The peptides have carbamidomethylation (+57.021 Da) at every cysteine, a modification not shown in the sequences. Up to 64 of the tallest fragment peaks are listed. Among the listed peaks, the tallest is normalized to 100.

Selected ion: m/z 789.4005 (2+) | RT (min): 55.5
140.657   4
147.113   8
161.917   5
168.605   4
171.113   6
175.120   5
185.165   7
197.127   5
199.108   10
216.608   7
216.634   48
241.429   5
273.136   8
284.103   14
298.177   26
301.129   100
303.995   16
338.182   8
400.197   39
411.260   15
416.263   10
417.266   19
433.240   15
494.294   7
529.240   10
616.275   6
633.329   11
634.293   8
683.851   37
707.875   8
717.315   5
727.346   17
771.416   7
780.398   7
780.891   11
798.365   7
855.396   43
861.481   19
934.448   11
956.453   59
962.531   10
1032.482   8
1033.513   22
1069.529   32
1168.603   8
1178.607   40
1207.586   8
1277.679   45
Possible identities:
- YHVSETPFAISAQK (99%)
PTMs: none | Precursor mass error: -1.3 ppm | Intensity explained: 40% | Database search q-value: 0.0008 | Observed mass: 1576.786 Da | Order not fixed by the main ion series: S4-E5, P7-A9, S11-Q13
Labelled peaks:
140.657   4 <?>
147.113   8 <y1+>
161.917   5 <?>
168.605   4 <?>
171.113   6 <?>
175.120   5 <?>
185.165   7 <?>
197.127   5 <?>
199.108   10 <?>
216.608   7 <?>
216.634   48 <?>
241.429   5 <?>
273.136   8 <a2+>
284.103   14 <?>
298.177   26 <?>
301.129   100 <b2+>
303.995   16 <?>
338.182   8 <?>
400.197   39 <b3+>
411.260   15 <?>
416.263   10 <?>
417.266   19 <?>
433.240   15 <y4+>
494.294   7 <?>
529.240   10 <?>
616.275   6 <b5+>
633.329   11 <?>
634.293   8 <?>
683.851   37 <?>
707.875   8 <y13++>
717.315   5 <b6+>
727.346   17 <?>
771.416   7 <?>
780.398   7 <prec-H2O++>
780.891   11 <prec-NH3++>
798.365   7 <?>
855.396   43 <?>
861.481   19 <y8+>
934.448   11 <?>
956.453   59 <?>
962.531   10 <y9+>
1032.482   8 <b9+>
1033.513   22 <?>
1069.529   32 <?>
1168.603   8 <?>
1178.607   40 <y11+>
1207.586   8 <?>
1277.679   45 <y12+>

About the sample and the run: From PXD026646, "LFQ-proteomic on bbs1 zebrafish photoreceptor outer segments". Material from Danio rerio was analysed. The proteins underwent trypsin digestion. The spectra come from Q Exactive HF, and fragmentation was by HCD.